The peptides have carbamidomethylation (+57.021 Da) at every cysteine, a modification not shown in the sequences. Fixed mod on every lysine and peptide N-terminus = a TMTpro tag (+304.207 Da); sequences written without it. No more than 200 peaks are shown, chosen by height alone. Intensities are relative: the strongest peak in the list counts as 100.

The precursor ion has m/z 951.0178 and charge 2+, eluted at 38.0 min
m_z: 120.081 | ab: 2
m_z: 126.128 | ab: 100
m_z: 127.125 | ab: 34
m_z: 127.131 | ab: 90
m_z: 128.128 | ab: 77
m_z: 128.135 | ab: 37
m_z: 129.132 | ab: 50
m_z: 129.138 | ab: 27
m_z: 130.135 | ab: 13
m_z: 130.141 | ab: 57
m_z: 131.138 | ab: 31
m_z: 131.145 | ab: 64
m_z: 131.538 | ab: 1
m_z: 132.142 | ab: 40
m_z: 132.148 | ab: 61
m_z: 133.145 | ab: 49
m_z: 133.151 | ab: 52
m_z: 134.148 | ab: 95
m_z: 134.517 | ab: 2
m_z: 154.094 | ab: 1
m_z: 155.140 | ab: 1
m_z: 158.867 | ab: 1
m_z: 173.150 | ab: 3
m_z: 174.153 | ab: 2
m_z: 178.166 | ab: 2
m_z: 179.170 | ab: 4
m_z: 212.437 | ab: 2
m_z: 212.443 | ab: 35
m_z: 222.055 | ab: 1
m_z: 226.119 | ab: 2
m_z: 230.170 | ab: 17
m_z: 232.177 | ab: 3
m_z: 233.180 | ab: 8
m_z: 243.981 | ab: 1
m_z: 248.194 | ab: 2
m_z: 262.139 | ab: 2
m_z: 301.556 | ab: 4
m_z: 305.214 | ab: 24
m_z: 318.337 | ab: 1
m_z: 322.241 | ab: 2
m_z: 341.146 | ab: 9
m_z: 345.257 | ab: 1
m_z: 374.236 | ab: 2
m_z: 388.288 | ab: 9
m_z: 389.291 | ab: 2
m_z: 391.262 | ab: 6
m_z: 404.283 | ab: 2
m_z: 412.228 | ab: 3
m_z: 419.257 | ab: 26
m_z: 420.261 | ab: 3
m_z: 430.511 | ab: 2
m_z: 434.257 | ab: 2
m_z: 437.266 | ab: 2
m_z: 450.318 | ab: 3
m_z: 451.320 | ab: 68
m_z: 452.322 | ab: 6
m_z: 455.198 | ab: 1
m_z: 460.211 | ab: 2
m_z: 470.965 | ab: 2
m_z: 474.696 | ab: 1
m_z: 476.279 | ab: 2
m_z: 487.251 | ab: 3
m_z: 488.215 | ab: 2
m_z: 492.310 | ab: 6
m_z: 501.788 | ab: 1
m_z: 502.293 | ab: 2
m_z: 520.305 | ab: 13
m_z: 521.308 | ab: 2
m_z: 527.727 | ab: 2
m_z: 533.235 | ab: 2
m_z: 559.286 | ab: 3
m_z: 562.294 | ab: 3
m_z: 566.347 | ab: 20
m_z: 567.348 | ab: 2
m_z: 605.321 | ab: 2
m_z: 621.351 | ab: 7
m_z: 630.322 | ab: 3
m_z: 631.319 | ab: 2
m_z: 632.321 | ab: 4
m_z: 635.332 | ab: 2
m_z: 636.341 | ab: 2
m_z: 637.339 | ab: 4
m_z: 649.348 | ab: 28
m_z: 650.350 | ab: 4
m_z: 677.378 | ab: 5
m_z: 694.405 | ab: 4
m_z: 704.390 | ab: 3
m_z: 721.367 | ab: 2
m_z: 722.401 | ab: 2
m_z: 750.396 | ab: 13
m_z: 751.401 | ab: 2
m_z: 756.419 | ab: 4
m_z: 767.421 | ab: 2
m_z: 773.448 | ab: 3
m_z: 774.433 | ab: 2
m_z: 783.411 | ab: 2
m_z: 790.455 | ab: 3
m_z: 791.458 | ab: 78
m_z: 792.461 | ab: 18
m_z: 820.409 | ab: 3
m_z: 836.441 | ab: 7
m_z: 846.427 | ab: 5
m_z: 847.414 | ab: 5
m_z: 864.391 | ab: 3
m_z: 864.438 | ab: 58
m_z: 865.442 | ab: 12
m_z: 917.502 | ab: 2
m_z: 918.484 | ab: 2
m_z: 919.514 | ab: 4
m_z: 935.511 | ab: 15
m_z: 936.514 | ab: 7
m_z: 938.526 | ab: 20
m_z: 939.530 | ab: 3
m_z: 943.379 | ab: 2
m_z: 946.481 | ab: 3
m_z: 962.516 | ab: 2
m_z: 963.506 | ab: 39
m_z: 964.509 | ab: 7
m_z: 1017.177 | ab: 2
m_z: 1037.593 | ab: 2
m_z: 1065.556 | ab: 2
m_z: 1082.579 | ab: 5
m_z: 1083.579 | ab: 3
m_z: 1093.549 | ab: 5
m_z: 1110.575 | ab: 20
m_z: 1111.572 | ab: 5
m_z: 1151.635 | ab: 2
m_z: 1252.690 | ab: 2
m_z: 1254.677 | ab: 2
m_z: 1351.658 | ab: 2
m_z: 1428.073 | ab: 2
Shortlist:
#1 NTETNVFPQDK: 99%
Calculated monoisotopic mass: 1900.0187 Da; Precursor error: +1.2 ppm; Bond coverage: 10 of 10; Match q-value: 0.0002; Protein match: Leukemia inhibitory factor receptor (Lifr, O70535); Protein positions: 245-255; Taxon: Rattus norvegicus; Neutral mass: 1900.021 Da; Residues the ladder does not order: none
Ions assigned: 451.320 (y1 +K); 566.347 (y2 +D); 694.405 (y3 +Q); 791.458 (y4 +P); 938.526 (y5 +F); 1037.593 (y6 +V); 1151.635 (y7 +N); 1252.690 (y8 +T); 419.257 (b1 +N); 520.305 (b2 +T); 649.348 (b3 +E); 750.396 (b4 +T); 864.438 (b5 +N); 963.506 (b6 +V); 1110.575 (b7 +F); 677.378 (y3-NH3); 773.448 (y4-H2O); 774.433 (y4-NH3); 502.293 (b2-H2O); 632.321 (b3-NH3); 846.427 (b5-H2O); 847.414 (b5-NH3); 946.481 (b6-NH3); 1093.549 (b7-NH3); 391.262 (a1); 492.310 (a2); 621.351 (a3); 722.401 (a4); 836.441 (a5); 935.511 (a6); 1082.579 (a7); 226.119 (internal PQ); 341.146 (internal PQD); 488.215 (internal FPQD); 120.081 (imm F); 305.214 (whole tag); 126.128 (reporter); 127.125 (reporter); 127.131 (reporter); 128.128 (reporter); 128.135 (reporter); 129.132 (reporter); 129.138 (reporter); 130.135 (reporter); 130.141 (reporter); 131.138 (reporter); 131.145 (reporter); 132.142 (reporter); 132.148 (reporter); 133.145 (reporter); 133.151 (reporter); 134.148 (reporter); 420.261 (b1 isotope); 452.322 (y1 isotope); 521.308 (b2 isotope); 567.348 (y2 isotope); 650.350 (b3 isotope); 751.401 (b4 isotope); 792.461 (y4 isotope); 865.442 (b5 isotope); 936.514 (a6 isotope); 939.530 (y5 isotope); 964.509 (b6 isotope); 1083.579 (a7 isotope); 1111.572 (b7 isotope)

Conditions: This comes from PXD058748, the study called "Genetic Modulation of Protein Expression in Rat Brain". Sample organism: Rattus norvegicus. Recorded for this sample: material: whole brain. Digest: trypsin. Tandem mass spectra were obtained on Orbitrap Fusion by means of HCD fragmentation.